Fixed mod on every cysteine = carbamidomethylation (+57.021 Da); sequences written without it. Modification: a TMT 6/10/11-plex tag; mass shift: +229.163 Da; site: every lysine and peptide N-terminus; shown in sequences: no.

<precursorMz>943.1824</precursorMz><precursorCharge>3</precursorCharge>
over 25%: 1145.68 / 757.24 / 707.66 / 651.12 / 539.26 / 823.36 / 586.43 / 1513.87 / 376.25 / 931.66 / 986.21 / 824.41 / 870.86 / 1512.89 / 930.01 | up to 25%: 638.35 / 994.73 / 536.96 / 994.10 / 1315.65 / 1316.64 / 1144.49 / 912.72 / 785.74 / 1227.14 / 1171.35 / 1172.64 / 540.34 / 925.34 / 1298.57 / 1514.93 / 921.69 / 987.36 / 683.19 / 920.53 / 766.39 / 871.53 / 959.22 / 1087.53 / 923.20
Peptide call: DPAGIFELVELVGNGTYGQVYK (prob. 0.99)
Share of listed intensity explained: 66%
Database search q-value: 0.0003
Observed mass: 2826.525 Da
Residues the ladder does not order: D1-I5, F6-E7, E10-V12
Annotation: y1 at 376.25 | b8²⁺ at 536.96 | y2 at 539.26 | y2 M+1 at 540.34 | b9²⁺ at 586.43 | y3 at 638.35 | b5 at 683.19 | b11²⁺ or y11²⁺ at 707.66 | b12²⁺ at 757.24 | y4 at 766.39 | b13²⁺ at 785.74 | y5 at 823.36 | y5 M+1 at 824.41 | b15²⁺ at 870.86 | b16-H2O²⁺ at 912.72 | b16²⁺ at 921.69 | b7 at 959.22 | y6 at 986.21 | y6 M+1 at 987.36 | b17-H2O²⁺ at 994.10 | y7 at 1087.53 | y8 at 1144.49 | b9 at 1171.35 | y10-NH3 at 1298.57 | y10 at 1315.65 | y10 M+1 at 1316.64 | b12 at 1512.89

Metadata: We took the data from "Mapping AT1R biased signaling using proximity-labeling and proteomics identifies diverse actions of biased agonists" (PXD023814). In terms of species, the sample is from Homo sapiens. Recorded for this sample: material: cells (streptavidin-enriched proximity-labeled proteins); genotype: doxycycline-inducible AT1R-APEX overexpression; extract: biotin-streptavidin enrichment; method: TMT multiplexed labeling, Orbitrap. The proteins were cleaved with trypsin. Fragmentation method: CID. Fragment masses are of low resolution, good to about 0.5 m/z.